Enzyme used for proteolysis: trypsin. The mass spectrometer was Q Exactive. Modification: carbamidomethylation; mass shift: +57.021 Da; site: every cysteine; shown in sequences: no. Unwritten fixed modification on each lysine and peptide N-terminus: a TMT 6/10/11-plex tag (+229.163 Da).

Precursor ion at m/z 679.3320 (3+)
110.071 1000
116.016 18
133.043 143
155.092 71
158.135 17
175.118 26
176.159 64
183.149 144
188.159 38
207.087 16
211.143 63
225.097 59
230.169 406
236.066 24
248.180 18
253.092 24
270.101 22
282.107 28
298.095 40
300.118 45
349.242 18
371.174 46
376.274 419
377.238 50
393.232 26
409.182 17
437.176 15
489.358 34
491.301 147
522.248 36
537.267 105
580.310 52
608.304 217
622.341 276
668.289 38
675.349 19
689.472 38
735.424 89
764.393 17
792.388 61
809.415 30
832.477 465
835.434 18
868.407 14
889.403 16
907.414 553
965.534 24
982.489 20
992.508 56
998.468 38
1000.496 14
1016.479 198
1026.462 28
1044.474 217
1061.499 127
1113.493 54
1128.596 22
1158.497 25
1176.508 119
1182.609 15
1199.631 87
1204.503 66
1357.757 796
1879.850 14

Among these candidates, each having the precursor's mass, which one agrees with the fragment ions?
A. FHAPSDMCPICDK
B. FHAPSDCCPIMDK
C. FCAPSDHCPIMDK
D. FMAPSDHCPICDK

It is C, FCAPSDHCPIMDK.

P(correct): 99%
Ion assignments: 376.274 [y1]; 491.301 [y2]; 622.341 [y3]; 735.424 [y4]; 832.477 [y5]; 992.508 [y6]; 377.238 [b1]; 537.267 [b2]; 608.304 [b3]; 792.388 [b5]; 907.414 [b6]; 1044.474 [b7]; 1204.503 [b8]; 889.403 [b6-H2O]; 1026.462 [b7-H2O]; 349.242 [a1]; 580.310 [a3]; 764.393 [a5]; 1016.479 [a7]; 1176.508 [a8]; 183.149 [int(PI-CO)]; 211.143 [int(PI)]; 225.097 [int(DH-CO)]; 253.092 [int(DH)]; 270.101 [int(HC-CO)]; 282.107 [int(PSD-H2O)]; 298.095 [int(HC)]; 300.118 [int(PSD)]; 371.174 [int(CPI)]; 437.176 [int(PSDH)]; 110.071 [Imm-H]; 133.043 [Imm-C(cam)]; 230.169 [tag ion]